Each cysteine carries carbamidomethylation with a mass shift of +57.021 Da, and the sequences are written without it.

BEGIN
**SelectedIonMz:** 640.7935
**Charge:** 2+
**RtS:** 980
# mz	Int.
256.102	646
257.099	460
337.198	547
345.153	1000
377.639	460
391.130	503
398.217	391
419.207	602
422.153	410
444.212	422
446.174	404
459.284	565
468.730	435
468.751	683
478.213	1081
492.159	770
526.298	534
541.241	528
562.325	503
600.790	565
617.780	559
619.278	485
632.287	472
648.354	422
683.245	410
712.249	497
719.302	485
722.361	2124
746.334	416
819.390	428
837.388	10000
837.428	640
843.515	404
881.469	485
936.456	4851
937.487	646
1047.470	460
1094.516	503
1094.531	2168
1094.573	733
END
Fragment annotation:
b5 444.212
internal-AVDC 446.174
y8^2 468.730
y5 562.325
prec-NH3^2 632.287
y6 722.361
y7 837.388
y8 936.456
y10 1094.516
Hits:
* GESAVDCSQLSK (strong)
Modifications: only the fixed ones; Error: +0.8 ppm; Explained intensity: 51%; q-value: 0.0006; Observed mass: 1279.572 Da; Peptide ends: one end was not made by the enzyme; Order taken from the database: G1-E2, S3-A4, S8-K12

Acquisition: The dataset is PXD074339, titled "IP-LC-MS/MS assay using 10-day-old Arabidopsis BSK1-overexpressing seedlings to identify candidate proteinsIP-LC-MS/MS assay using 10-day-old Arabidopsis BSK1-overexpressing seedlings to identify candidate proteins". Material from Arabidopsis thaliana was analysed. Conditions of this sample: material: seedlings; time: 10 days; extract: anti-GFP immunoprecipitation. The digesting enzyme was trypsin. The peptide ions were fragmented by CID; the mass spectrometer was timsTOF Pro.